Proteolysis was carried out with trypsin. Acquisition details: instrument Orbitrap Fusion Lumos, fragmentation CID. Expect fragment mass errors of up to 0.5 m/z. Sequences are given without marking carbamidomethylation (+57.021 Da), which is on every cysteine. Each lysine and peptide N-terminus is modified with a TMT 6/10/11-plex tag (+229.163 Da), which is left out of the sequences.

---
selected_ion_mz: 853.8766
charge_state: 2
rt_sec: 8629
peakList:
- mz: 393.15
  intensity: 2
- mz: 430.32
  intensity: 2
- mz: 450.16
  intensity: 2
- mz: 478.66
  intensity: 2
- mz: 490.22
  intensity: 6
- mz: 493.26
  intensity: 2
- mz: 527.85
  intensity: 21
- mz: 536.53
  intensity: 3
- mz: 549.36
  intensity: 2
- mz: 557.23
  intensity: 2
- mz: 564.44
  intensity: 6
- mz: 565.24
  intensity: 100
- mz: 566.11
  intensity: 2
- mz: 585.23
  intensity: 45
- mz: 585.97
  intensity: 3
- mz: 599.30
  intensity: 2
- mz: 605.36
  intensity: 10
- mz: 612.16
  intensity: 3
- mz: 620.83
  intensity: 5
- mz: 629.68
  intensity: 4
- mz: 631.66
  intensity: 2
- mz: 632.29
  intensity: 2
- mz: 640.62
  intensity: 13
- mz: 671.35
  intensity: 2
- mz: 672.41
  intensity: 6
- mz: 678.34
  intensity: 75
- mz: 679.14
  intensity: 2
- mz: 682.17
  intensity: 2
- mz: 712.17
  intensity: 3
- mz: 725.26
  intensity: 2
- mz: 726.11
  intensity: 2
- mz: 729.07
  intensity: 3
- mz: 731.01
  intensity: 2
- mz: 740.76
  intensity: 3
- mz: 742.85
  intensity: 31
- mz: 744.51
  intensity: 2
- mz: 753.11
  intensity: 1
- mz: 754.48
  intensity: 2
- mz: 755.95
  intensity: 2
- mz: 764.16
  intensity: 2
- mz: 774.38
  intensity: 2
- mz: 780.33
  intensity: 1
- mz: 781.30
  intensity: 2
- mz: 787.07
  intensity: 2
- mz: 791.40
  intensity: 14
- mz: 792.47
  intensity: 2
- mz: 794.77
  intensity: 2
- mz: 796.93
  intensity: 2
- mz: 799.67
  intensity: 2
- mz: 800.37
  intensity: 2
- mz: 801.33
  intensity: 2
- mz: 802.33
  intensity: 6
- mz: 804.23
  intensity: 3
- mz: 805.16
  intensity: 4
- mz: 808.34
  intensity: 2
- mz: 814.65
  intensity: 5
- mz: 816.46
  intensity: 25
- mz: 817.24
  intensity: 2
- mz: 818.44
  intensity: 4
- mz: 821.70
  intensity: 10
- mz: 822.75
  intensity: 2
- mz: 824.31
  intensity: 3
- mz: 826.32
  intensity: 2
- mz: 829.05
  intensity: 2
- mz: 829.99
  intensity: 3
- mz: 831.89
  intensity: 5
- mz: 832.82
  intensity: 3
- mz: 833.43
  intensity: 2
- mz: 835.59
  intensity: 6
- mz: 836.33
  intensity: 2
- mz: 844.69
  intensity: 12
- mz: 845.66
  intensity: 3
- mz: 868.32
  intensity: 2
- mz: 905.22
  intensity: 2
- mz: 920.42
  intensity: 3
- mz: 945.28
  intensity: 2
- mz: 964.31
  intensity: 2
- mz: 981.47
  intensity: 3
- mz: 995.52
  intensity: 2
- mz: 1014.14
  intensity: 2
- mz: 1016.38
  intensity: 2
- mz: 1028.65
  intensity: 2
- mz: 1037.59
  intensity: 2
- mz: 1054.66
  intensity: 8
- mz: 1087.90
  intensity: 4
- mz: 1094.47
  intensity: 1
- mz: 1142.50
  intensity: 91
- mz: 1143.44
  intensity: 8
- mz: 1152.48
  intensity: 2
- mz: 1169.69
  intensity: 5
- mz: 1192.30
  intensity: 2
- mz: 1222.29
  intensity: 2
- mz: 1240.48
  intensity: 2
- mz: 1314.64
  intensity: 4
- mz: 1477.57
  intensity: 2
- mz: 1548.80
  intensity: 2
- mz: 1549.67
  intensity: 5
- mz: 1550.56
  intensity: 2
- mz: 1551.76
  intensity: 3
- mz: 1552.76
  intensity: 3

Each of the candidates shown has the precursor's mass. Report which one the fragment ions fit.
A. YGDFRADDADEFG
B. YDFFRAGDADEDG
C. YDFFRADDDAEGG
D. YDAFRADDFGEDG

Answer: A, YGDFRADDADEFG. The counts of b and y ions that match are 18 for A, 7 for B, 6 for C and 7 for D.

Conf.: 0.99
Peak identities:
1142.50,y10
1314.64,y12
565.24,b3
1054.66,b7
527.85,b7^2+
1169.69,b8
585.23,b8^2+
678.34,b10^2+
742.85,b11^2+
816.46,b12^2+
844.69,p-18^2+
566.11,b3 isotope
1143.44,y10 isotope